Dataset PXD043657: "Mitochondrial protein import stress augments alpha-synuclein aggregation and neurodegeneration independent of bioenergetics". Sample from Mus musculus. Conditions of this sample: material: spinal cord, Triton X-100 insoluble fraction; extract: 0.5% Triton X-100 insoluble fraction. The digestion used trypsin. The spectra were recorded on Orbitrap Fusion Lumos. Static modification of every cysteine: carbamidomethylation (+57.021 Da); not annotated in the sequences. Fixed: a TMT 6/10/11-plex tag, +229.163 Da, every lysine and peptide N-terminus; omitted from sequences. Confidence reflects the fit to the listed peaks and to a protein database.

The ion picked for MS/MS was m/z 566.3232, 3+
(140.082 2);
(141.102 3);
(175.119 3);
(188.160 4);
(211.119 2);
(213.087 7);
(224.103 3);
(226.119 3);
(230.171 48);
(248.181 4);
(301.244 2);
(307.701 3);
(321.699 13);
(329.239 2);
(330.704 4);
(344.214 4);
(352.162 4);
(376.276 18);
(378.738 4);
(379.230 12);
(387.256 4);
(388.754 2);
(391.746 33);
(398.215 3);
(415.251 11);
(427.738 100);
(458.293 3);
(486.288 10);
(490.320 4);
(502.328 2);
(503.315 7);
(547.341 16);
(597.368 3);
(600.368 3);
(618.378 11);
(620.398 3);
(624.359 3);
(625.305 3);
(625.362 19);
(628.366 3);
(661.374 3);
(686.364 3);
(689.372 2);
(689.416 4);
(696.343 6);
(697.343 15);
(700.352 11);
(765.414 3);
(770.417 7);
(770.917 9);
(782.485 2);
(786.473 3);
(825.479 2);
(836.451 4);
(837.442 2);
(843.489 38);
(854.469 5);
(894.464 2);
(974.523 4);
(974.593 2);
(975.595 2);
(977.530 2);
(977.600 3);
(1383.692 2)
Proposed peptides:
#1 GGAARPN(deam)GPAAGNK	confident, 99%
Modified residues: deamidation on N7; Elemental formula: C66[13C]8H123N21[15N]2O22; Mass error: +3.3 ppm; Source protein: Ras-related protein Rab-5C (Rab5c, P35278); Location: 5-18; Order not fixed by the main ion series: G1-G2, P6-N7
Assigned peaks:
b7++	427.738
intact tag	230.171
y7	843.489
b5-NH3	625.362
y1	376.276
y3	547.341
b5++	321.699
y4	618.378
b3	415.251
b4	486.288
PN(deam) internal	213.087
b7	854.469
y2	490.320
b2	344.214
y5	689.416
a3	387.256
y6	786.473
y4-H2O	600.368
GPA internal	226.119
a4	458.293
b8-NH3	894.464
b7-NH3	837.442